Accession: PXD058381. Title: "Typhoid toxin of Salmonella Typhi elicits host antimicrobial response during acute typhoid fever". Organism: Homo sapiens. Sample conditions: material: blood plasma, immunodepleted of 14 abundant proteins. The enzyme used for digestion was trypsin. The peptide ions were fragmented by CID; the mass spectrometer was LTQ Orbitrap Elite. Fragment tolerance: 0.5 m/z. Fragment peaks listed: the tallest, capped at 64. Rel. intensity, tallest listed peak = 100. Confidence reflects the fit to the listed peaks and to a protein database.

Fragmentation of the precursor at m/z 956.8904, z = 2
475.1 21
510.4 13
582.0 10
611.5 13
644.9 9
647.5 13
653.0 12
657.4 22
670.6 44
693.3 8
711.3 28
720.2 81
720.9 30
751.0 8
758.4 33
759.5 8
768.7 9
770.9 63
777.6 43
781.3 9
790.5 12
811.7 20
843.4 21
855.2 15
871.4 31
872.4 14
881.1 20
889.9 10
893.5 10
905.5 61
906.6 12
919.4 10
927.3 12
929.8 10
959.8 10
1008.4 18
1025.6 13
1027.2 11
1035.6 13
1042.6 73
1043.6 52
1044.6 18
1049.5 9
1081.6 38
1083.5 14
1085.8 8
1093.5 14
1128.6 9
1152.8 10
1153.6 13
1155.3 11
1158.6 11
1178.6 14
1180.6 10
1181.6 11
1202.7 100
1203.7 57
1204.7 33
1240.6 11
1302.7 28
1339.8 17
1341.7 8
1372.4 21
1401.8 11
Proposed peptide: C[Pyro-carbamidomethyl]TDDVHC[Carbamidomethyl]HFFTYATR [favoured]
Measured neutral mass: 1911.766 Da
Labelled peaks:
475.1 21 b4
510.4 13 y4
582.0 10 ?
611.5 13 y5
644.9 9 ?
647.5 13 ?
653.0 12 ?
657.4 22 ?
670.6 44 y10(2+)
693.3 8 b6-H2O
711.3 28 b6
720.2 81 y11(2+)
720.9 30 ?
751.0 8 ?
758.4 33 y6
759.5 8 y6 isotope
768.7 9 ?
770.9 63 ?
777.6 43 y12(2+)
781.3 9 ?
790.5 12 ?
811.7 20 ?
843.4 21 a7
855.2 15 ?
871.4 31 b7
872.4 14 b7 isotope
881.1 20 ?
889.9 10 ?
893.5 10 ?
905.5 61 y7
906.6 12 y7 isotope
919.4 10 ?
927.3 12 ?
929.8 10 ?
959.8 10 ?
1008.4 18 b8
1025.6 13 y8-NH3
1027.2 11 ?
1035.6 13 ?
1042.6 73 y8
1043.6 52 y8 isotope
1044.6 18 ?
1049.5 9 ?
1081.6 38 ?
1083.5 14 ?
1085.8 8 ?
1093.5 14 ?
1128.6 9 ?
1152.8 10 ?
1153.6 13 ?
1155.3 11 ?
1158.6 11 ?
1178.6 14 ?
1180.6 10 ?
1181.6 11 ?
1202.7 100 y9
1203.7 57 y9 isotope
1204.7 33 ?
1240.6 11 ?
1302.7 28 b10
1339.8 17 ?
1341.7 8 ?
1372.4 21 ?
1401.8 11 ?